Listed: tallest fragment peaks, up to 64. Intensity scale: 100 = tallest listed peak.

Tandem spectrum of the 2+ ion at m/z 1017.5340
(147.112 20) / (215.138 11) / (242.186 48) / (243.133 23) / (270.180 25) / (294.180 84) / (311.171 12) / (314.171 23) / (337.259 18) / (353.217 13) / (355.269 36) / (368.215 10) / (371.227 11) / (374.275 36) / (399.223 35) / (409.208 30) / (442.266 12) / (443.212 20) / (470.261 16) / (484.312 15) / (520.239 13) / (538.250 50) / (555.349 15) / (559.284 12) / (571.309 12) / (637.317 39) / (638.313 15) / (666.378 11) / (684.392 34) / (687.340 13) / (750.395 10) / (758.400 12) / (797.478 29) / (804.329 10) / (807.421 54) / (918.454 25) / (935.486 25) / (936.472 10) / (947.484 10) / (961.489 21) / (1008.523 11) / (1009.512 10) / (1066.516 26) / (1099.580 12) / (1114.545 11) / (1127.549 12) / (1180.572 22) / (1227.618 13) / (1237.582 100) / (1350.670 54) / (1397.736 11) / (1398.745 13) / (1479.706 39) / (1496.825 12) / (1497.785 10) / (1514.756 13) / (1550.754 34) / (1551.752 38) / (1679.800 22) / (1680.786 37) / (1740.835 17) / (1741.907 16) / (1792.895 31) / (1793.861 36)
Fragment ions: y1 at 147.112; internal-LE-CO at 215.138; b2 at 242.186; internal-LE at 243.133; internal-GLV at 270.180; y2 at 294.180; internal-LEA at 314.171; b3-H2O at 337.259; internal-KLE-H2O at 353.217; b3 at 355.269; internal-KLE at 371.227; internal-GLVE at 399.223; y3 at 409.208; internal-KLEA at 442.266; internal-LEAE at 443.212; b4 at 484.312; y4-H2O at 520.239; y4 at 538.250; b5 at 555.349; y5 at 637.317; b6-H2O at 666.378; b6 at 684.392; y6 at 750.395; b7 at 797.478; y7 at 807.421; y8-NH3 at 918.454; y8 at 935.486; parent-H2O++ at 1008.523; y9 at 1066.516; b10 at 1099.580; y10 at 1180.572; b11 at 1227.618; y11 at 1237.582; y12 at 1350.670; b13 at 1397.736; b13 M+1 at 1398.745; y13 at 1479.706; b14 at 1496.825; y14 at 1550.754; y14 M+1 at 1551.752; y15 at 1679.800; y16 at 1792.895
Interpretation: LKLEAELGNMQGLVEDFK (confidence 99%)
Modifications: none; Monoisotopic mass: 2033.0503 Da; Matched intensity: 77%; Cleavages seen: 16 of 17; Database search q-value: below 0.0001; Species: Homo sapiens; Measured neutral mass: 2033.053 Da; Order not shown by the fragments: L1-K2

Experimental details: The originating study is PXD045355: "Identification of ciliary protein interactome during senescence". The sample was sourced from Homo sapiens. Sample conditions: strain: RPTEC/TERT1; material: renal proximal tubular epithelial cells; genotype: APEX2 only; extract: streptavidin enrichment of biotinylated proteins. The peptides result from digestion with trypsin. The spectra were recorded on Q Exactive.